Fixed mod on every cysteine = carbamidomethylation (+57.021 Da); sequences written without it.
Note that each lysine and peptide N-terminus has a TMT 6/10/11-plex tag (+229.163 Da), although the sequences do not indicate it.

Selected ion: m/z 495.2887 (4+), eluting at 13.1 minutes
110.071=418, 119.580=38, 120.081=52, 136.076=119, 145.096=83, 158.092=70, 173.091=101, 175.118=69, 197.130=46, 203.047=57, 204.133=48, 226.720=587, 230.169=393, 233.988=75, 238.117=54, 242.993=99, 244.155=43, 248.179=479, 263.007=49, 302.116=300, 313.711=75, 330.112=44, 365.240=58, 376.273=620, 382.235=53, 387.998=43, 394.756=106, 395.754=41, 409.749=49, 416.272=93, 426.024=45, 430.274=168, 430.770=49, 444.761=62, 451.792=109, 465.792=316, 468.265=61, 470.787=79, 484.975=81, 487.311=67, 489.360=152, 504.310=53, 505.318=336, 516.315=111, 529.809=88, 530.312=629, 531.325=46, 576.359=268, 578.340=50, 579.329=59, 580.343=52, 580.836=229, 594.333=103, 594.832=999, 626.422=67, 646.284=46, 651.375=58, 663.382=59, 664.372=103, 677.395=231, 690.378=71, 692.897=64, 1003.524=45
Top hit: KSNAAEEITAEK, 0.99
Modified residues: only the fixed ones
Precursor error: -4.8 ppm
Backbone bonds with an ion: 9 of 11
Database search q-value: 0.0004
Residues whose order the peaks leave open: K1-N3
Peak labels: 376.273 y1; 505.318 y2; 576.359 y3; 677.395 y4; 395.754 y5(2+); 394.756 b3(2+); 430.274 b4(2+); 465.792 b5(2+); 530.312 b6(2+); 594.832 b7(2+); 651.375 b8(2+); 487.311 y2-H2O; 244.155 y2-H2O(2+); 692.897 b9-H2O(2+); 145.096 internal-TA-CO; 173.091 internal-TA; 230.169 whole tag; 430.770 b4(2+)+i

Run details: Sample source (organism): Arabidopsis thaliana. The sample: material: whole seedlings. Proteolysis was carried out with trypsin. Instrument used: Q Exactive. Fragmentation used: HCD.